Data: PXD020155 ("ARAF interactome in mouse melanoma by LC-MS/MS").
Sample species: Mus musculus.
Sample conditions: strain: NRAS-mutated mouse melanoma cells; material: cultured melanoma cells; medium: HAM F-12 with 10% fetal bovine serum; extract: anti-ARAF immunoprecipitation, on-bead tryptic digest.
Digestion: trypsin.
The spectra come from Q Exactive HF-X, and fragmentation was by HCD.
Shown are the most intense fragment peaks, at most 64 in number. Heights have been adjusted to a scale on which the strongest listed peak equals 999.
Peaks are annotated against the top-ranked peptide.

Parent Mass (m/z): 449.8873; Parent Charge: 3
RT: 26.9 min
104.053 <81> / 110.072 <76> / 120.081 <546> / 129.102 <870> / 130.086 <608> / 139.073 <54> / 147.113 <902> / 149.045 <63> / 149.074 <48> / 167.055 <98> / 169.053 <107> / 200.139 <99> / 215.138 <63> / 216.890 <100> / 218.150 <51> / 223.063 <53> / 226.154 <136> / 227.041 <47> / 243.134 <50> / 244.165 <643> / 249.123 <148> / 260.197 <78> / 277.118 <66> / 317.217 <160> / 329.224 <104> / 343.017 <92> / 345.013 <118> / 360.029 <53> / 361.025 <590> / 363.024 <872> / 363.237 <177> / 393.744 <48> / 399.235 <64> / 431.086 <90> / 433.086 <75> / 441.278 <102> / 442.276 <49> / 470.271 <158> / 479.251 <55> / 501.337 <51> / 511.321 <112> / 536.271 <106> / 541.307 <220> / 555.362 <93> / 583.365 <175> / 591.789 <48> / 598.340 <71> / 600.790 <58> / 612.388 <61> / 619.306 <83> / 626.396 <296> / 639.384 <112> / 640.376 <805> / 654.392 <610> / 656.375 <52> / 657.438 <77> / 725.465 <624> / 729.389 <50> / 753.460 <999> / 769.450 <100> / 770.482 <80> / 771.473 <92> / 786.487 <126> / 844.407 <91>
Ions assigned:
  147.113 y1
  218.150 y2
  598.340 y5
  844.407 y7
  479.251 y8 2+
  536.271 y9 2+
  600.790 y10 2+
  277.118 b2
  129.102 y1-H2O
  130.086 y1-NH3
  200.139 y2-H2O
  591.789 y10-H2O 2+
  249.123 a2
  104.053 immonium M
  110.072 immonium H
  120.081 immonium F
Sequence: FENLDMSHRAK
Estimated probability: 0.99
Other possibilities: nothing close
Mods: none | Formula: C57H90N18O18S | Calculated monoisotopic mass: 1346.6401 Da | Error: -0.0 ppm | Explained intensity: 30% | Bonds covered: 7 of 10 | Precursor neutral mass: 1346.640 Da | Residues whose order the peaks leave open: D5-M6, S7-R9